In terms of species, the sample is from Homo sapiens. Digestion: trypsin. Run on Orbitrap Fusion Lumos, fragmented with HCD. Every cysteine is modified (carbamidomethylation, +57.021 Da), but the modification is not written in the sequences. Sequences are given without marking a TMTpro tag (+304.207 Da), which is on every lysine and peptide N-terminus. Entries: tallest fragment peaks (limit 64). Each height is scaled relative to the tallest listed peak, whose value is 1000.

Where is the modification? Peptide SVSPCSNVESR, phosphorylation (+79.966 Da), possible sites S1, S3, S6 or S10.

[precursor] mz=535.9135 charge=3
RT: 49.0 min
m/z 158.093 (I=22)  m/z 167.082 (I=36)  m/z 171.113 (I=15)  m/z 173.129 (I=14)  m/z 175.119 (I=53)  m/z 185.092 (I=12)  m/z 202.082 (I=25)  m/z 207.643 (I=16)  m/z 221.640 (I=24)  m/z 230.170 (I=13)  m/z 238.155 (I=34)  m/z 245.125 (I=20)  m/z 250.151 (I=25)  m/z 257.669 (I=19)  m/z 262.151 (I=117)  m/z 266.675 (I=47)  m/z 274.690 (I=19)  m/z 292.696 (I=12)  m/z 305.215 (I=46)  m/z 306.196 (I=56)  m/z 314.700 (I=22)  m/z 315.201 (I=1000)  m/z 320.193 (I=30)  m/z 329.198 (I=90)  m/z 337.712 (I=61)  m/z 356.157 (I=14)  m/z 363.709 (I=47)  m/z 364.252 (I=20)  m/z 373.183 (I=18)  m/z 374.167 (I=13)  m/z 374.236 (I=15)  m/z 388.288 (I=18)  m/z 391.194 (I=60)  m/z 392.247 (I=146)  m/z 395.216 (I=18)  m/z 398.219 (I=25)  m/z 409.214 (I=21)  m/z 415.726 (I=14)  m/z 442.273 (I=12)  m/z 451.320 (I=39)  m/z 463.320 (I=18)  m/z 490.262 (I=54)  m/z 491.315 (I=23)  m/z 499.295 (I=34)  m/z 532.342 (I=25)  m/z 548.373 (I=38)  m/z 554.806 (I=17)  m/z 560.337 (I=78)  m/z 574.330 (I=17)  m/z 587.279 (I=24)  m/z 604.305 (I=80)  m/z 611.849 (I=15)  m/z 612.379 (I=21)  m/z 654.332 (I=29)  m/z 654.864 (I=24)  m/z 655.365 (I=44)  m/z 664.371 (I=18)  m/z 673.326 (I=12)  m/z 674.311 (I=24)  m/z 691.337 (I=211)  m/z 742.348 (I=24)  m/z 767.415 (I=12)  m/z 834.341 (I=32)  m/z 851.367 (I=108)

With the modification on S3 there is a fit to b1 at 392.247 and b2 at 491.315; with it on S1 there is not. There is a fit between y6 at 691.337 and y7 at 851.367 and S3, and none between y6 at 691.337 and y7 at 851.367 and S6. The site that agrees with y2 at 262.151, y6 at 691.337 and y7 at 851.367 is S3 and not S10. Result: site S3, SVS(+79.97)PCSNVESR.

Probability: 99%
Peak labels:
- y1-NH3, 158.093
- y1, 175.119
- y2-NH3, 245.125
- y2, 262.151
- tag ion, 305.215
- a1, 364.252
- y3-H2O, 373.183
- y3-NH3, 374.167
- y3, 391.194
- b1, 392.247
- a2, 463.320
- y4, 490.262
- b2, 491.315
- b3-H3PO4, 560.337
- y5-NH3, 587.279
- y5, 604.305
- y6-H2O, 673.326
- y6-NH3, 674.311
- y6, 691.337
- y7-NH3, 834.341
- y7, 851.367